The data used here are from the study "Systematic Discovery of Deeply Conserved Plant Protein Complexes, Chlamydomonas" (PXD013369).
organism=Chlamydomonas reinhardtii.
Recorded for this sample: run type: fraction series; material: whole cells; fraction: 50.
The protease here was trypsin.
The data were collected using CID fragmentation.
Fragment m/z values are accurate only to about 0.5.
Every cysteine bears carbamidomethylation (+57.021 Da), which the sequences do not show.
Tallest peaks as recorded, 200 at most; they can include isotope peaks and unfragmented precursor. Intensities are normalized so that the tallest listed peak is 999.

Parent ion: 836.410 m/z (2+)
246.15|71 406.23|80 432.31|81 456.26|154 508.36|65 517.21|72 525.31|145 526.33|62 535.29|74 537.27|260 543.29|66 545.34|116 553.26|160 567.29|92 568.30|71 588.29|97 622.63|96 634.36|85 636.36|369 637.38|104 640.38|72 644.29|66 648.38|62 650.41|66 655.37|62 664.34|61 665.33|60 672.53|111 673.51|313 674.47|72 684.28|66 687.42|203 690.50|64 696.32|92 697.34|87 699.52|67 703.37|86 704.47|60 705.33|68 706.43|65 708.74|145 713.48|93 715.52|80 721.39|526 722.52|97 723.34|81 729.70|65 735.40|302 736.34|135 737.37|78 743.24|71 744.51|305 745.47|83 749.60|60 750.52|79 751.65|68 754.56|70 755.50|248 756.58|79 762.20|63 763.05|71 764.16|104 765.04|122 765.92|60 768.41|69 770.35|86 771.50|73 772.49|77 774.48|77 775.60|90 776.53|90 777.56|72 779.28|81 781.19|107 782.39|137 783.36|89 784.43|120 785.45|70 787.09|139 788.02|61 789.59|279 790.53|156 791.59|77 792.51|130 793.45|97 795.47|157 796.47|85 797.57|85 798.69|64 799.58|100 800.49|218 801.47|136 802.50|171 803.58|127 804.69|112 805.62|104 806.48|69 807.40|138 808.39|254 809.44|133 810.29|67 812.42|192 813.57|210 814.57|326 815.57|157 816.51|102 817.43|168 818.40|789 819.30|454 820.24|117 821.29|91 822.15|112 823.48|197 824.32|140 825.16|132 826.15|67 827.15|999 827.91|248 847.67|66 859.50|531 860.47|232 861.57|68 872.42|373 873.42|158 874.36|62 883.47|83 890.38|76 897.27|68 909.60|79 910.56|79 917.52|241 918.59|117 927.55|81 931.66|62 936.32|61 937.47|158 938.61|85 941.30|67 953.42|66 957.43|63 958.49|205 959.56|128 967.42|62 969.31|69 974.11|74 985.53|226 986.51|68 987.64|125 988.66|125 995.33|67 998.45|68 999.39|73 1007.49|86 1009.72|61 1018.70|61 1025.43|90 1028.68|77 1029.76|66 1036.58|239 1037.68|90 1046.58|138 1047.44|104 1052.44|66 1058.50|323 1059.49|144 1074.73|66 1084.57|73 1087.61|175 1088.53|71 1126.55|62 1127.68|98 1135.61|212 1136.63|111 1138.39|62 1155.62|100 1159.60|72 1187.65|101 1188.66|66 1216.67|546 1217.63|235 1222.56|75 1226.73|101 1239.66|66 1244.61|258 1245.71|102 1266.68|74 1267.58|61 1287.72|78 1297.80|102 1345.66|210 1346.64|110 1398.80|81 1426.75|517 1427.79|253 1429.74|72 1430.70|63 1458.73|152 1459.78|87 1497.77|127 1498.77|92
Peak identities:
y(3): 406.23
y(4): 537.27
y(5): 636.36
y(6): 735.40
y(7): 872.42
y(8): 1058.50
y(9): 1187.65
y(10): 1244.61
y(11): 1345.66
y(11)^2: 673.51
y(13)^2: 744.51
b(8): 800.49
b(9): 937.47
b(10): 1036.58
b(11): 1135.61
b(12): 1266.68
b(14): 1497.77
b(8)-H2O: 782.39
precursor-H2O^2: 827.15
y(5)+i: 637.38
y(6)+i: 736.34
b(8)-H2O+i: 783.36
b(8)+i: 801.47
y(7)+i: 873.42
b(9)+i: 938.61
b(10)+i: 1037.68
y(8)+i: 1059.49
b(11)+i: 1136.63
y(9)+i: 1188.66
y(10)+i: 1245.71
b(12)+i: 1267.58
y(11)+i: 1346.64
b(14)+i: 1498.77
Best candidate: ALAATGEWHVVMACR
How sure: 99%
Other possibilities: -
Molecular formula: C72H114N22O20S2; Calculated mass: 1670.8021 Da; Share of listed intensity explained: 25%; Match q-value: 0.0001; Taxon: Chlamydomonas reinhardtii; Observed mass: 1670.805 Da; Order not fixed by the main ion series: A1-L2, A13-C14